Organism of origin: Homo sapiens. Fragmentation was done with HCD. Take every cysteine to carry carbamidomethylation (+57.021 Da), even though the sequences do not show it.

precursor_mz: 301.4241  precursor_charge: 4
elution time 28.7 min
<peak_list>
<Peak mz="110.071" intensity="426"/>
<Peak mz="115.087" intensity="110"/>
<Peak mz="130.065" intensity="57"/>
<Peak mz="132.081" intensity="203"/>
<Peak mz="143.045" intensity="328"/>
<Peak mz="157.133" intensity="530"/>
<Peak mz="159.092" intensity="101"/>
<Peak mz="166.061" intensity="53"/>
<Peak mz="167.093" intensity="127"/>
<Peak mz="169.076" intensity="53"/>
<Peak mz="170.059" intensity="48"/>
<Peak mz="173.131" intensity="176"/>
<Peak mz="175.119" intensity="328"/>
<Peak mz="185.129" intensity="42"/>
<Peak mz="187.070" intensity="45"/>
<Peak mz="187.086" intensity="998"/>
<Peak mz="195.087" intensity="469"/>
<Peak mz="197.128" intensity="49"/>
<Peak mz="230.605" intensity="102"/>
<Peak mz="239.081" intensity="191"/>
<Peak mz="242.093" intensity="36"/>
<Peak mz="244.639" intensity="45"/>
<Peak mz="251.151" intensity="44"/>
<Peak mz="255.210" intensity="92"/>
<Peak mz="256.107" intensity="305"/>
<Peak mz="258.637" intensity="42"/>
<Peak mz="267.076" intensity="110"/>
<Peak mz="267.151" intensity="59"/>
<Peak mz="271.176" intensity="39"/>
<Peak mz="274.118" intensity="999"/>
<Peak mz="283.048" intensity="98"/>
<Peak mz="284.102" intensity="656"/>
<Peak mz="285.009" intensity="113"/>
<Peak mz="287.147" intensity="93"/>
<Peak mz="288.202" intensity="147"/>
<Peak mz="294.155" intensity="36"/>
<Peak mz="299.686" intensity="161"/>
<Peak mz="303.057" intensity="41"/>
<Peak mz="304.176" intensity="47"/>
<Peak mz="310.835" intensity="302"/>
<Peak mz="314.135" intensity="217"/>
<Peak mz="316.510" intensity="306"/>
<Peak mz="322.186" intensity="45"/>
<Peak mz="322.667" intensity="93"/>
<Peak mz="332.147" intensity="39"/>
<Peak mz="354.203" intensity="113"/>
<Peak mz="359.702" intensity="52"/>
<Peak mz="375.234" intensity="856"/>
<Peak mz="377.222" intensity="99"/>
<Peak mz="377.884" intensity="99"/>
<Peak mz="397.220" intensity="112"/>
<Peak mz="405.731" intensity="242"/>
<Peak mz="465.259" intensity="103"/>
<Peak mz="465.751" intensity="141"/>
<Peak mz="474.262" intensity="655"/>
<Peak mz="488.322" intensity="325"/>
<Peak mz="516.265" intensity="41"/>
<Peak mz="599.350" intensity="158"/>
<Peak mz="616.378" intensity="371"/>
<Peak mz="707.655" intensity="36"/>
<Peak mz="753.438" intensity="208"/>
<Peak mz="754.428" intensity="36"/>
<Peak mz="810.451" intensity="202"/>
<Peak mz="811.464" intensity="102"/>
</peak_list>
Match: AAIHGHQLSLR (99%)
Formula: C52H87N19O14 | Error: -0.6 ppm | Matched intensity: 52% | Protein: Ankyrin repeat and SOCS box protein 9 (ASB9, Q96DX5) | Protein positions: 43-53 | Stretches of unproven order: none
Peak labels: immonium H 110.071; a2 115.087; int. AI-CO 157.133; int. HG-CO 167.093; y1 175.119; int. AI 185.129; int. HG 195.087; int. IH 251.151; y2-NH3 271.176; y2 288.202; b6^2 294.155; y5-H2O^2 299.686; y8^3 316.510; int. AIH 322.186; int. HGH 332.147; y9^3 354.203; y3 375.234; y6^2 377.222; y10^3 377.884; y7-NH3^2 397.220; y7^2 405.731; y8-H2O^2 465.259; y8-NH3^2 465.751; y8^2 474.262; y4 488.322; y5-NH3 599.350; y5 616.378; y6 753.438; y7 810.451